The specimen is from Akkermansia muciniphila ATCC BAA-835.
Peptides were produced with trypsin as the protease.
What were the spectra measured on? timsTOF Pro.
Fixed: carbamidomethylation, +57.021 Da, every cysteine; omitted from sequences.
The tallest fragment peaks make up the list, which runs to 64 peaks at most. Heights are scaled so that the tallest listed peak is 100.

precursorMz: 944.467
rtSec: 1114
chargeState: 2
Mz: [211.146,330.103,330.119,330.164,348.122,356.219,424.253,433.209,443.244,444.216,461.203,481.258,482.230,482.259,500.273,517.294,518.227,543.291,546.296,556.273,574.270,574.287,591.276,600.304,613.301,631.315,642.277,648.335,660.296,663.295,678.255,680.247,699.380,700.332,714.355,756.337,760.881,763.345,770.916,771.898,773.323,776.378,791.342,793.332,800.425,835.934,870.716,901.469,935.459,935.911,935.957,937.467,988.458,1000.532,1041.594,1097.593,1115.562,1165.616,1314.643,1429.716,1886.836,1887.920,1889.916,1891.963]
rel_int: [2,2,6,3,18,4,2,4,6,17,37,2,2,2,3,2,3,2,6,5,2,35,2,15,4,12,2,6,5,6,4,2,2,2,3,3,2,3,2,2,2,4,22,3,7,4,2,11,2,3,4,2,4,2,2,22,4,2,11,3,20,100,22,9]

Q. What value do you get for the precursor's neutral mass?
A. 1886.919 Da, from (m/z − 1.00728) × 2.

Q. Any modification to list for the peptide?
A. No, none.

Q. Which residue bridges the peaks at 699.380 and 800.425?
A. The gap amounts to 101.045; the matching residue is threonine (T) at residue mass 101.048.

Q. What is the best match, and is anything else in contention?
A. MSELIGCPVTTVGVGPDR (confidence 99%)

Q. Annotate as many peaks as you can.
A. 444.216: y4, 543.291: y5, 600.304: y6, 699.380: y7, 800.425: y8, 901.469: y9, 1000.532: y10, 1097.593: y11, 1314.643: y13, 714.355: y14++, 770.916: y15++, 348.122: b3, 461.203: b4, 574.287: b5, 631.315: b6, 791.342: b7, 556.273: b5-H2O, 613.301: b6-H2O, 773.323: b7-H2O, 433.209: a4, 546.296: a5, 763.345: a7, 935.459: parent-H2O++, 935.957: parent-NH3++, 1887.920: parent, 330.164: int(SEL), 356.219: int(ELI)